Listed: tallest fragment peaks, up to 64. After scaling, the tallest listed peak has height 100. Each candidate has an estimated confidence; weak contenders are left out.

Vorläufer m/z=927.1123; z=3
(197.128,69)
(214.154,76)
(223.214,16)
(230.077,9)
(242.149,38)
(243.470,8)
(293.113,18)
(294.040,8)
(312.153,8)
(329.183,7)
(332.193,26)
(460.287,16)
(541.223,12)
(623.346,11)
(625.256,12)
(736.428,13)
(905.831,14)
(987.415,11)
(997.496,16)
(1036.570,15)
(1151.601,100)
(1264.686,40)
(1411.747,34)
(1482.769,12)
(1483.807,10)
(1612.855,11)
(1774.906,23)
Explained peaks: y10 at 1151.601; a2 at 214.154; y11 at 1264.686; b2 at 242.149; y12 at 1411.747; y3 at 332.193; y15 at 1774.906; int YE at 293.113; y4 at 460.287; y9 at 1036.570; y6 at 736.428; y13 at 1482.769; b5-17 at 541.223; y5 at 623.346; b9-18 at 987.415; int ND at 230.077; b3-17 at 312.153; b3 at 329.183
Match: QLSNDTQSMYEAFIDATQLYKQGK
Assignment confidence: confident
Modifications: none
Molecular formula: C121H187N31O42S
Precursor error: -0.7 ppm
Explained intensity: 74%
Backbone bonds with an ion: 12 of 23
Protein's organism: Nitrososphaera viennensis
Neutral mass: 2778.315 Da
Order taken from the database: Q1-L2, N4-M9, Y10-E11, A16-Q18, Q22-K24

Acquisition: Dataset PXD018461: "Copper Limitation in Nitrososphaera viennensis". The sample was obtained from Nitrososphaera viennensis EN76. Protease used: trypsin. The mass spectrometer used for acquisition was Q Exactive Plus. The software merged each recognised isotope cluster into one peak at charge 1.